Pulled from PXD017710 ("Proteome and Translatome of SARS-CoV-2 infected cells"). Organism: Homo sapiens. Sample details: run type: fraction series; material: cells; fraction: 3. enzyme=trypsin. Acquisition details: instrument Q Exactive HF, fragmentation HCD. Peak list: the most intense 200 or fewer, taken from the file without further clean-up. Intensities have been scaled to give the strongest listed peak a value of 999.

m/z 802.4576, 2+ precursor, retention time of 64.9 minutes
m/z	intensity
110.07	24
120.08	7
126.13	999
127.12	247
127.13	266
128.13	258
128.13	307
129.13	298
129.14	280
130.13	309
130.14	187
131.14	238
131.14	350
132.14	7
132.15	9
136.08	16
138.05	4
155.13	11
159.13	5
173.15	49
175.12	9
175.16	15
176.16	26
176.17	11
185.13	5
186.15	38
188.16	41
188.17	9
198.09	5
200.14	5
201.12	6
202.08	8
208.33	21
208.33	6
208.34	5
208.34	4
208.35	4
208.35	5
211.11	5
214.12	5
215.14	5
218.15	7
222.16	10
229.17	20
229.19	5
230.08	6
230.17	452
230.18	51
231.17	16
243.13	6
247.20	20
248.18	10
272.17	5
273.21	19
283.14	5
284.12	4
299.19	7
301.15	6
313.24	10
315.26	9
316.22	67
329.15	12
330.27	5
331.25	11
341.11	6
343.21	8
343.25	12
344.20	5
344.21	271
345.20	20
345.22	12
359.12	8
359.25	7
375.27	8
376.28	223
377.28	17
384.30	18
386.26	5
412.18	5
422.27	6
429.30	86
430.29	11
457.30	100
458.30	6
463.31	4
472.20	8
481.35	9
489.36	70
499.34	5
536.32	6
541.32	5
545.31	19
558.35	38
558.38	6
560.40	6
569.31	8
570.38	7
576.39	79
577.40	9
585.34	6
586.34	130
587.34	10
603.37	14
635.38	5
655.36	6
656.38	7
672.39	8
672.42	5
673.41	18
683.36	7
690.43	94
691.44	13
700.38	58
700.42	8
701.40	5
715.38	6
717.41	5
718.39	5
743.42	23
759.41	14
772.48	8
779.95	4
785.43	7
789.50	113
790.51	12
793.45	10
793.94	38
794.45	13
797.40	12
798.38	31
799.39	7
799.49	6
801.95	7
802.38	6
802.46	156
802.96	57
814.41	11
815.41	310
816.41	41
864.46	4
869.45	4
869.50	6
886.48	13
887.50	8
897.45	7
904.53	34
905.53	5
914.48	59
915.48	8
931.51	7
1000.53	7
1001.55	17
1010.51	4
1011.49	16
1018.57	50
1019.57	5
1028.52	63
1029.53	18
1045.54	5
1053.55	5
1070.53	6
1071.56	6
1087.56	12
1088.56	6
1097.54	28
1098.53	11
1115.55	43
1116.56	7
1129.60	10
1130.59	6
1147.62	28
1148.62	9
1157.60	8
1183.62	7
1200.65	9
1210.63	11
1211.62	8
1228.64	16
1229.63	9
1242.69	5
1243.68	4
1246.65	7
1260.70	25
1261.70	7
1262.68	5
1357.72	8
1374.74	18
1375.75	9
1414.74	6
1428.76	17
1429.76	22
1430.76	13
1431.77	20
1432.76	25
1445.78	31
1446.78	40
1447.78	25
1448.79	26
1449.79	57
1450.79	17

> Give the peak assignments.
y1	376.28
y2	489.36
y3	576.39
y4	690.43
y5	789.50
y6	904.53
y7	1018.57
y8	1147.62
y9	1260.70
b1	344.21
b2	457.30
b3	586.34
b4	700.38
b5	815.41
b6	914.48
b7	1028.52
b8	1115.55
b9	1228.64
y1-NH3	359.25
y3-H2O	558.38
y4-H2O	672.42
y4-NH3	673.41
y5-NH3	772.48
y6-NH3	887.50
y7-NH3	1001.55
y8-H2O	1129.60
y8-NH3	1130.59
y9-H2O	1242.69
y9-NH3	1243.68
b3-NH3	569.31
b4-NH3	683.36
b5-H2O	797.40
b5-NH3	798.38
b6-NH3	897.45
b7-H2O	1010.51
b7-NH3	1011.49
b8-H2O	1097.54
b8-NH3	1098.53
b9-H2O	1210.63
a1	316.22
a2	429.30
a3	558.35
a4	672.39
a6	886.48
a7	1000.53
a8	1087.56
a9	1200.65
prec-H2O^2+	793.45
prec-NH3^2+	793.94
prec^2+	802.46
int SL	201.12
int NS	202.08
int VN	214.12
int LE-CO	215.14
int ND	230.08
int LE	243.13
int VNS-H2O	283.14
int VNS	301.15
int NDV	329.15
int END-H2O	341.11
int END	359.12
int LEND	472.20
intact tag	230.17
tag reporter	126.13
tag reporter	127.12
tag reporter	127.13
tag reporter	128.13
tag reporter	128.13
tag reporter	129.13
tag reporter	129.14
tag reporter	130.13
tag reporter	130.14
tag reporter	131.14
tag reporter	131.14
tag reporter iso1	132.14
tag reporter iso1	132.15
intact tag iso1	231.17
b1 iso1	345.22
y1 iso1	377.28
b2 iso1	458.30
y3 iso1	577.40
b3 iso1	587.34
y4 iso1	691.44
y5 iso1	790.51
prec-NH3^2+ iso1	794.45
b5-NH3 iso1	799.39
prec^2+ iso1	802.96
b5 iso1	816.41
y6 iso1	905.53
b6 iso1	915.48
y7 iso1	1019.57
b7 iso1	1029.53
a8 iso1	1088.56
b8 iso1	1116.56
y8 iso1	1148.62
b9-H2O iso1	1211.62
b9 iso1	1229.63
y9 iso1	1261.70

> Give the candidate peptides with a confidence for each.
(+229.16)-NLENDVNSLK(+229.16) (confidence 0.99)